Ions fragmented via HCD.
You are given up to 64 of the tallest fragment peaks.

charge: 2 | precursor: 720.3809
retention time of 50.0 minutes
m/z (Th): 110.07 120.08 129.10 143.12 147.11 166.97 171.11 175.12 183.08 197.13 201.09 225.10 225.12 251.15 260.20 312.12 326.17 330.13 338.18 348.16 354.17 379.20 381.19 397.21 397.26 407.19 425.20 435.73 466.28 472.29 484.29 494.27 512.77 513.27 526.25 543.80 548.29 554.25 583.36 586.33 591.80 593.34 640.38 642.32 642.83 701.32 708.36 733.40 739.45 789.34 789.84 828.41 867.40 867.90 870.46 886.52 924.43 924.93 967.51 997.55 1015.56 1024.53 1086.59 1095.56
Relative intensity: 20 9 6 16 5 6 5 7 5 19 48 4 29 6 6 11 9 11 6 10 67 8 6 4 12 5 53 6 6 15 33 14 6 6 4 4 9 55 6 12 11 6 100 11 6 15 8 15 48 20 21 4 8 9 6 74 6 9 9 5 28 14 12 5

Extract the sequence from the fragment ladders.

The precursor sits at m/z 720.3809 with charge 2+, so the neutral mass is 1438.747 Da.

Take water plus a proton (19.018) as the start and read the y series from the C-terminus:
y1 147.11: +128.09 = K
y2 260.20: +113.09 = L/I
y3 397.26: +137.06 = H
y4 484.29: +87.03 = S
y5 583.36: +99.07 = V
y6 640.38: +57.02 = G
y7 739.45: +99.07 = V
y8 886.52: +147.07 = F
y9 1015.56: +129.04 = E
y10 1086.59: +71.03 = A
The whole peptide (MH+) lies 353.16 above the last y ion, matching an unresolved gap

b series, read from the N-terminus, beginning at a proton (1.007):
b ion 225.12: +224.11 = an unresolved gap
b ion 354.17: +129.05 = E
b ion 425.20: +71.03 = A
b ion 554.25: +129.05 = E
b ion 701.32: +147.07 = F

Reading, N- to C-terminus: [gap 224.11]EAEFVGVSHLK (unresolved stretches are given as masses). Each L may be isoleucine.

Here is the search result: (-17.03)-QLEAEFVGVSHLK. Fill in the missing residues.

(-17.03)-QL accounts for the 224.11 gap (calc. 224.116).
The whole peptide comes to 1438.746 Da, against 1438.747 measured.

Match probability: 99%
Fragment annotation: [(110.07, "immonium H"), (120.08, "immonium F"), (129.10, "y1-H2O"), (147.11, "y1"), (183.08, "EA-H2O internal"), (197.13, "a2"), (201.09, "EA internal"), (225.10, "SH internal"), (225.12, "b2"), (251.15, "HL internal"), (260.20, "y2"), (312.12, "EAE-H2O internal"), (326.17, "a3"), (330.13, "EAE internal"), (338.18, "SHL internal"), (348.16, "AEF internal"), (354.17, "b3"), (381.19, "GVSH internal"), (397.21, "a4"), (397.26, "y3"), (407.19, "b4-H2O"), (425.20, "b4"), (466.28, "y4-H2O"), (484.29, "y4"), (526.25, "a5"), (543.80, "y10++"), (554.25, "b5"), (583.36, "y5"), (640.38, "y6"), (701.32, "b6"), (739.45, "y7"), (886.52, "y8"), (997.55, "y9-H2O"), (1015.56, "y9"), (1086.59, "y10")]